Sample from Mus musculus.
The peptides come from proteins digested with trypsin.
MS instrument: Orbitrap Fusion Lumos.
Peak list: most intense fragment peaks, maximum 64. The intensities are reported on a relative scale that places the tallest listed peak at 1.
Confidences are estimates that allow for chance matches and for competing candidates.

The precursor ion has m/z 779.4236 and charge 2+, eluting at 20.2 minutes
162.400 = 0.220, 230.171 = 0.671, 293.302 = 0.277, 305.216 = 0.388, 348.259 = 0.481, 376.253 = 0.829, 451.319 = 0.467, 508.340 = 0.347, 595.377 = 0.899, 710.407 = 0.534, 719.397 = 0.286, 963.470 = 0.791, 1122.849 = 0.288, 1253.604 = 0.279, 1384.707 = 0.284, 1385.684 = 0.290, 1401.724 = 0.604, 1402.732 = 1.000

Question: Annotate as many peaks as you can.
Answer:
451.32,y1 +K[TMTpro]
508.34,y2 +G
595.38,y3 +S
710.41,y4 +D
376.25,b1 +[TMTpro]-A
719.40,b4 +SQQ
963.47,b6 +ED
348.26,a1
305.22,tag ion

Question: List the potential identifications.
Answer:
1. [TMTpro]-ASQQEDSGK[TMTpro], probability 0.99

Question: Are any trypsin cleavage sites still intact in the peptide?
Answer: It has none.

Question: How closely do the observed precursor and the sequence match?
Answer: m/z (calc) = 779.4218; error = +2.2 ppm.

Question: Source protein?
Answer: V-set and transmembrane domain-containing protein 2-like protein (Vstm2l, Q6PDS0), residues 100 to 108.